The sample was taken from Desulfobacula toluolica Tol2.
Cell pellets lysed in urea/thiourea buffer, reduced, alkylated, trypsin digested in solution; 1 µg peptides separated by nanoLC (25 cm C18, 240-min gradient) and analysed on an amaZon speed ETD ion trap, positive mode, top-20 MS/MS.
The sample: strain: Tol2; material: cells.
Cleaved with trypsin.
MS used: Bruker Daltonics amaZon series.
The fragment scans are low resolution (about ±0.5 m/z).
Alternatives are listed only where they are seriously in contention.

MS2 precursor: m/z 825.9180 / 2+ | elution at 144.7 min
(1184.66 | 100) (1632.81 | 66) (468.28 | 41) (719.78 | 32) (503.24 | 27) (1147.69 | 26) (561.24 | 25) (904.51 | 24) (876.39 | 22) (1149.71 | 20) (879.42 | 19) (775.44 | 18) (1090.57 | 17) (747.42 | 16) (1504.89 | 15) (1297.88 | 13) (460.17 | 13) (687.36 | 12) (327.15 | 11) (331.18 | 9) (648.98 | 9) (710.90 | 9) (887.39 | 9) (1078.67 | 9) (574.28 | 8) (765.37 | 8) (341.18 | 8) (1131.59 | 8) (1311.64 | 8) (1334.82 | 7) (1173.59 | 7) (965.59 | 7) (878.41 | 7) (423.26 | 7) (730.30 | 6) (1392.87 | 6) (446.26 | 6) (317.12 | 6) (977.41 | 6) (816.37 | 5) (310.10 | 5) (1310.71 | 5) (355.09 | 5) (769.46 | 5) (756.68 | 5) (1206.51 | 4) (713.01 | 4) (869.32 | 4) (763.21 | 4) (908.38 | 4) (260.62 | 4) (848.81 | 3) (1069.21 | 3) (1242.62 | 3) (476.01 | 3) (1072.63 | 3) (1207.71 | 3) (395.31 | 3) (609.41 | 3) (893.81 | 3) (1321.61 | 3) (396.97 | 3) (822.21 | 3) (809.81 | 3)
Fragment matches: 331.18 is y3; 460.17 is y4; 775.44 is y7; 904.51 is y8; 1147.69 is y10; 574.28 is y10^2; 1310.71 is y11; 719.78 is y12^2; 769.46 is y13^2; 341.18 is b3; 747.42 is b6; 876.39 is b7; 977.41 is b8; 1504.89 is b13; 887.39 is y8-NH3; 710.90 is y12-H2O^2; 730.30 is b6-NH3; 1173.59 is b10-H2O; 561.24 is b5 or y5; 1090.57 is y9 or b9
Match: LVQYGWETITEALK
Posterior probability: 99%
Runners-up: none close
PTMs: none
Chemical formula: C77H119N17O23
Mass error: -27.3 ppm
Bonds covered: 10 of 13
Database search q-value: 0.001
Protein: Ketol-acid reductoisomerase (ilvC, K0NFP5)
Residues: 253-266
Species: Desulfobacula toluolica
Precursor neutral mass: 1649.821 Da